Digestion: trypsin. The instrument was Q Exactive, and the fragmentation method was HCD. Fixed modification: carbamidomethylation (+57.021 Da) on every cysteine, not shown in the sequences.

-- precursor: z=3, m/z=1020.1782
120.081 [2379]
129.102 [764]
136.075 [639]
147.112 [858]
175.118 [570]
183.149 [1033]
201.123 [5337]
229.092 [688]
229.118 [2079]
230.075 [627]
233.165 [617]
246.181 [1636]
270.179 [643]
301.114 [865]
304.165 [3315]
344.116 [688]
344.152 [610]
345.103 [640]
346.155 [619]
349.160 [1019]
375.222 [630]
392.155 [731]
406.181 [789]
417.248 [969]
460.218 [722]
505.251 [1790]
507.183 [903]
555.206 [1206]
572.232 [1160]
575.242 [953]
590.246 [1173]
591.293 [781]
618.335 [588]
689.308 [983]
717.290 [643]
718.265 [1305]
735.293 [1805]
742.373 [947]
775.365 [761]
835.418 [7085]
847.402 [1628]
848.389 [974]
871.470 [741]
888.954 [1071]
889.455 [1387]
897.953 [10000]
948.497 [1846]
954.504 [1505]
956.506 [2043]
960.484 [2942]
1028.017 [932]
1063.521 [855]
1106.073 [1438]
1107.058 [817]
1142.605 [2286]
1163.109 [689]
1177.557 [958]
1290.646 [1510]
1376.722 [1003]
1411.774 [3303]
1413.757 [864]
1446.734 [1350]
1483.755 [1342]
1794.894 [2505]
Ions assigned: y1 +K (147.112) | y2 +V (246.181) | y3 +E (375.222) | y5 +SE (591.293) | y7 +PF (835.418) | y8 +I (948.497) | y9 +D (1063.521) | y10 +N (1177.557) | y11 +L (1290.646) | y13 +GV (1446.734) | y17 (1794.894) | y17++ (897.953) | y18++ +I (954.504) | y19++ +F (1028.017) | y21++ +GV (1106.073) | b2 +DL (229.118) | b3 +D (344.152) | b6 +GGN (572.232) | b7 +Y (735.293) | b8 +L (848.389) | y1-H2O (129.102) | y17-H2O++ (888.954) | y17-NH3++ (889.455) | b6-NH3 (555.206) | b7-H2O (717.290) | b7-NH3 (718.265) | a2 (201.123) | int GGN (229.092) | int ND (230.075) | int LGV (270.179) | int GVF (304.165) | int PGGH (349.160) | int GGNY (392.155) | int PGGHG (406.181) | int LGVF (417.248) | int PGGHGV (505.251) | int PFSEE (590.246) | int PFSEEV (689.308) | imm F (120.081) | imm Y (136.075)
Possible identities: {"DLDGGNYLGVFIPGGHGVLNDIPFSEEVK": "confident, 99%"}
Molecular formula: C139H208N34O44; Precursor error: +1.4 ppm; Matched intensity: 71%; Backbone bonds with an ion: 18 of 28; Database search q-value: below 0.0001; Neutral mass: 3057.513 Da